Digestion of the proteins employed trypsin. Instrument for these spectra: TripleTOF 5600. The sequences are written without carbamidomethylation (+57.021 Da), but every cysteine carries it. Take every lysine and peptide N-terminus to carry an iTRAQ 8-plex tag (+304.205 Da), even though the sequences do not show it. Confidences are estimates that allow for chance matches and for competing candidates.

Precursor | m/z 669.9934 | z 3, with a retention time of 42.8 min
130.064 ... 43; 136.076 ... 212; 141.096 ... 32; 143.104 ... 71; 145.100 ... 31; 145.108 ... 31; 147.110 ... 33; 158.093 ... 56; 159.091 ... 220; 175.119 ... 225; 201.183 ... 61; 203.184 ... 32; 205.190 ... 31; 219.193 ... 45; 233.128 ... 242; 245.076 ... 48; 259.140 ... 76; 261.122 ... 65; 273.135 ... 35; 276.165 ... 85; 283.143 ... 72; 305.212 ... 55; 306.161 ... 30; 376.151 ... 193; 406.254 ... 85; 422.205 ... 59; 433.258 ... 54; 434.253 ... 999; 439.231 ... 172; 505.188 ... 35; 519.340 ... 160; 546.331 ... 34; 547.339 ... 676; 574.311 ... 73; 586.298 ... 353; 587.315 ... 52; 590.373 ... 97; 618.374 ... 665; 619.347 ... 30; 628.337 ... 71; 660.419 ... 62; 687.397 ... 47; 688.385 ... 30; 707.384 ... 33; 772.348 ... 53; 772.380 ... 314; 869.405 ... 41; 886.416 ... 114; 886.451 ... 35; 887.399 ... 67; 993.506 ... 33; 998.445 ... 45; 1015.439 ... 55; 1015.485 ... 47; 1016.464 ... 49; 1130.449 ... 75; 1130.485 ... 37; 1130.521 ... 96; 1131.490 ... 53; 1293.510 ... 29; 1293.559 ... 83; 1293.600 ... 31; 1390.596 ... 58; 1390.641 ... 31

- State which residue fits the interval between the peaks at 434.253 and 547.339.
  The gap amounts to 113.086; the matching residue is leucine or isoleucine (L/I) at residue mass 113.084.

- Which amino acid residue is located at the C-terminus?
  R, that is, arginine.

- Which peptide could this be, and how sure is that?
  ELAPYDENWFYTR
Assignment confidence: almost certain, 99%

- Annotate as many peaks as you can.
  434.253  b1
547.339  b2
618.374  b3
586.298  y4
772.380  y5
233.128  internal-PY-CO
175.119  y1
159.091  imm W
136.076  imm Y
376.151  internal-PYD
439.231  y3
519.340  a2
886.416  y6
590.373  a3
406.254  a1
276.165  y2
1293.559  y9
259.140  y2-NH3
261.122  internal-PY
422.205  y3-NH3
1390.596  y10
158.093  y1-NH3
305.212  cleaved tag
245.076  internal-DE
998.445  y7-NH3
869.405  y6-NH3
1130.485  y8
505.188  internal-PYDE
993.506  b6

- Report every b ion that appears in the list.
  b1, b2, b3 and b6.

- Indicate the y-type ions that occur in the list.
  y1, y2, y3, y4, y5, y6, y8, y9 and y10.